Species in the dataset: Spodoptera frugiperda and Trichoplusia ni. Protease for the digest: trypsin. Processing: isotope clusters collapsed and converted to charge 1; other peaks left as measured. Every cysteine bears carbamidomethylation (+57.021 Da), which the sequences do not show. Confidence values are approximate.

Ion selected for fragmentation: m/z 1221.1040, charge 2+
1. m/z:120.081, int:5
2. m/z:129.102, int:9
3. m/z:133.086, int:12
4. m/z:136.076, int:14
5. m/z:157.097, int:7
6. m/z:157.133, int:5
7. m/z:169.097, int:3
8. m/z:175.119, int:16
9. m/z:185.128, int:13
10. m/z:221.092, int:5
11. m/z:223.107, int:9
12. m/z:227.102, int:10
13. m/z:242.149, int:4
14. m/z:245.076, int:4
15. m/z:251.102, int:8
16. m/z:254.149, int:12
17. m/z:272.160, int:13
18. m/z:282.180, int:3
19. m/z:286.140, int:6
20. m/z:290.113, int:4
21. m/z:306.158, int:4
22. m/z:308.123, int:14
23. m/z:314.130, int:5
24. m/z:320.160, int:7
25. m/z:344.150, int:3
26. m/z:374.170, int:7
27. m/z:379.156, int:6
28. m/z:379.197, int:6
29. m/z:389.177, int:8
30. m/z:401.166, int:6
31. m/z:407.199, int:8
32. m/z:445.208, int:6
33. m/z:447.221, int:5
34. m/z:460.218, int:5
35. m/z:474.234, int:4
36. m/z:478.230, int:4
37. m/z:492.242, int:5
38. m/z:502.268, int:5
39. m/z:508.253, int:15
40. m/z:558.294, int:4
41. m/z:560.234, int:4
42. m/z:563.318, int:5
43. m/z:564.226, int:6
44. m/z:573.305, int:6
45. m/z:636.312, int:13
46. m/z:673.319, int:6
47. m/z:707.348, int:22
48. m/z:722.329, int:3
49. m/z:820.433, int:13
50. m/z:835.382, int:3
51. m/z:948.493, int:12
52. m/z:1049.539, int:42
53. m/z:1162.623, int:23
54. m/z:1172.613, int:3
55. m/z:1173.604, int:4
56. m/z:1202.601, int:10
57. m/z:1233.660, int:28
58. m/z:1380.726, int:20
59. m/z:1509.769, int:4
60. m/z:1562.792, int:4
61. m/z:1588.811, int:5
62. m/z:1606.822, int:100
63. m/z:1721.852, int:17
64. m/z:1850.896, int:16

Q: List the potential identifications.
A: LASYGVEDPEFAITQLAQTTMR, 0.99

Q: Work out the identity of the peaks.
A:
y14	1606.82
y9	1049.54
y11	1233.66
y10	1162.62
y6	707.35
y12	1380.73
y15	1721.85
y16	1850.90
y1	175.12
y4	508.25
imm. Y	136.08
int(SYG)	308.12
b3	272.16
b2	185.13
y7	820.43
y5	636.31
y8	948.49
b3-18	254.15
int(PE)	227.10
int(SY-28)	223.11
int(GV-28)	129.10
int(SY)	251.10
int(GV)	157.10
int(YGV)	320.16
int(PEF)	374.17
int(PEFA)	445.21
b6-18	573.31
int(GVED)	401.17
int(GVE)	286.14
y14-18	1588.81
int(YG)	221.09
a2	157.13
imm. F	120.08
b5	492.24
b5-18	474.23
y13	1509.77
int(ED)	245.08
y2	306.16
int(SYG-18)	290.11
int(QL)	242.15
int(PEFAI)	558.29
b8	835.38

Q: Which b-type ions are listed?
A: b2, b3, b5 and b8.